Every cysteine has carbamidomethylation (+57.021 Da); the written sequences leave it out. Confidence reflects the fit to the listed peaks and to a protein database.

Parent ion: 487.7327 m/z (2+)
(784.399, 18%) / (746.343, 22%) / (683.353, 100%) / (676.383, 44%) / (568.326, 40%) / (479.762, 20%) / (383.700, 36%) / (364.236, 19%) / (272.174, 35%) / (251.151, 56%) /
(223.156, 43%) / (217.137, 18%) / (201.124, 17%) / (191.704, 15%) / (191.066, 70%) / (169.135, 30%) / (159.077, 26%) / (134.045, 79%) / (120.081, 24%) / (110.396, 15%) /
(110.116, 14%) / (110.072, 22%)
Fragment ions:
* 110.072 = immonium H
* 120.081 = immonium F
* 134.045 = y1
* 159.077 = int(TG)
* 191.066 = y2
* 223.156 = a2
* 251.151 = b2
* 364.236 = b3
* 383.700 = b7-H2O 2+
* 568.326 = b5
* 683.353 = b6
* 784.399 = b7
Possible identities: {"HILGFDTGD": 0.99}
Modified residues: none; Theoretical neutral mass: 973.4505 Da; Intensity explained: 70%; Bond coverage: 6 of 8; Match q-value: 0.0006; Organism: Homo sapiens; Peptide ends: one end was not made by the enzyme; Order not shown by the fragments: H1-I2, G4-F5

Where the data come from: In terms of species, the sample is from Homo sapiens. Experimental condition: strain: HEK293T; material: cell lysate immunoprecipitate; genotype: overexpression of tagged ZMYND8, ubiquitin and SPOP. The peptides come from proteins digested with trypsin. The data come from LTQ Orbitrap Elite. The software merged each recognised isotope cluster into one peak at charge 1.